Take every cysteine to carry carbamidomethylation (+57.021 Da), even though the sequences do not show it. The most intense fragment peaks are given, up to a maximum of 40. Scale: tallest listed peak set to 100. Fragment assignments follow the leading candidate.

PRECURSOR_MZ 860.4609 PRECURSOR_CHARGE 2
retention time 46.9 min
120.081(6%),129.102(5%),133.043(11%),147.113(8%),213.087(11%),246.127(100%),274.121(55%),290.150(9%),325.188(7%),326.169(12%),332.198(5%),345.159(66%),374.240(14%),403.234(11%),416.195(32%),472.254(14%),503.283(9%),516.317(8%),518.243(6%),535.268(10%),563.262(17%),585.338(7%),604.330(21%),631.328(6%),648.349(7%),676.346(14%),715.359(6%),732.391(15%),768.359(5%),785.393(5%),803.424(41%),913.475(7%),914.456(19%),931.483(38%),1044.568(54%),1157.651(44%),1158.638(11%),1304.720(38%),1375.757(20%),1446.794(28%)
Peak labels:
mz,ion
147.113,y1 +K
374.240,y3 +NI
503.283,y4 +E
604.330,y5 +T
732.391,y6 +Q
803.424,y7 +A
931.483,y8 +Q
1044.568,y9 +L
1157.651,y10 +L
1304.720,y11 +F
1375.757,y12 +A
1446.794,y13 +A
274.121,b2 +CI
345.159,b3 +A
416.195,b4 +A
563.262,b5 +F
676.346,b6 +L
129.102,y1-H2O
715.359,y6-NH3
913.475,y8-H2O
914.456,y8-NH3
133.043,a1
246.127,a2
535.268,a5
648.349,a6
290.150,int AAF
332.198,int AFL
403.234,int IAAF
120.081,imm. F
1158.638,y10 iso1
Best match: CIAAFLLQAQTENIK (99%)
Formula: C76H126N20O23S | Theoretical neutral mass: 1718.9025 Da | Mass error: +2.7 ppm | Backbone bonds with an ion: 12 of 14 | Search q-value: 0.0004 | Residues the ladder does not order: C1-I2, N13-I14

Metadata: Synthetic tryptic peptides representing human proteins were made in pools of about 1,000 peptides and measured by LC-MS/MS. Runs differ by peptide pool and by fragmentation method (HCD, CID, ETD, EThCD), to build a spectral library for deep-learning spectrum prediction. The sample: run type: standard; material: synthetic tryptic peptide pool. The instrument in this experiment was Orbitrap Fusion ETD; ions were fragmented by HCD. No biological sample was used; the peptides were synthesised.